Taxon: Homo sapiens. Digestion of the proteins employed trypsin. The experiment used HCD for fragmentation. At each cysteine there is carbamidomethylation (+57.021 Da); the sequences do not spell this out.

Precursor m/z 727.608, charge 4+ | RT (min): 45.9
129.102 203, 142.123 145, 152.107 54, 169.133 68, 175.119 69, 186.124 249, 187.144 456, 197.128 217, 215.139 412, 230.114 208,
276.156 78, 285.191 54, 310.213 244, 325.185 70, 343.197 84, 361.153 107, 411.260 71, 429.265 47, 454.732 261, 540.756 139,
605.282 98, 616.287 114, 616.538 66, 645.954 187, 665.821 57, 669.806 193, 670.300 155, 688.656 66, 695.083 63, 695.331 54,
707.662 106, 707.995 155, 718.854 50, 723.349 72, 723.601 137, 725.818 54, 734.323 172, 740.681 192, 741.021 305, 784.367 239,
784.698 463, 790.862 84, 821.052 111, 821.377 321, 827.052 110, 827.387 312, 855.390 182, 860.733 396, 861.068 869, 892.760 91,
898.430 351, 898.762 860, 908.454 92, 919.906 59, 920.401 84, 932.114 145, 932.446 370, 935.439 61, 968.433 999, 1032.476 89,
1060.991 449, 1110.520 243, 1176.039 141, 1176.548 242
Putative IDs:
1. LTLTQMVGKPEELEEEGDVEEGYRR [secure]
Modifications: none | Molecular formula: C123H199N33O46S | Intensity explained: 87% | Organism: Homo sapiens | Neutral mass: 2906.403 Da | Stretches of unproven order: G17-D18, V19-E21, G22-R24
Assignments:
129.102 203 = ?, 142.123 145 = ?, 152.107 54 = ?, 169.133 68 = ?, 175.119 69 = y1, 186.124 249 = internal-GK, 187.144 456 = a2, 197.128 217 = b2-H2O, 215.139 412 = b2, 230.114 208 = internal-TQ,
276.156 78 = y4++, 285.191 54 = internal-VGK, 310.213 244 = b3-H2O, 325.185 70 = internal-LTQ-H2O, 343.197 84 = internal-LTQ, 361.153 107 = internal-TQM, 411.260 71 = b4-H2O, 429.265 47 = b4, 454.732 261 = y7++, 540.756 139 = y9++,
605.282 98 = y10++, 616.287 114 = ?, 616.538 66 = ?, 645.954 187 = y16+++, 665.821 57 = ?, 669.806 193 = y11++, 670.300 155 = ?, 688.656 66 = y17+++, 695.083 63 = ?, 695.331 54 = ?,
707.662 106 = y18+++, 707.995 155 = y18+++ 13C, 718.854 50 = ?, 723.349 72 = precursor-NH3++++, 723.601 137 = precursor-NH3++++ 13C, 725.818 54 = ?, 734.323 172 = y12++, 740.681 192 = y19+++, 741.021 305 = y19+++ 13C, 784.367 239 = y20+++,
784.698 463 = y20+++ 13C, 790.862 84 = y13++, 821.052 111 = ?, 821.377 321 = ?, 827.052 110 = y21+++, 827.387 312 = y21+++ 13C, 855.390 182 = y14++, 860.733 396 = y22+++, 861.068 869 = y22+++ 13C, 892.760 91 = ?,
898.430 351 = y23+++, 898.762 860 = y23+++ 13C, 908.454 92 = y7, 919.906 59 = y15++, 920.401 84 = y15++ 13C, 932.114 145 = y24+++, 932.446 370 = y24+++ 13C, 935.439 61 = ?, 968.433 999 = y16++, 1032.476 89 = y17++,
1060.991 449 = y18++, 1110.520 243 = y19++, 1176.039 141 = y20++, 1176.548 242 = y20++ 13C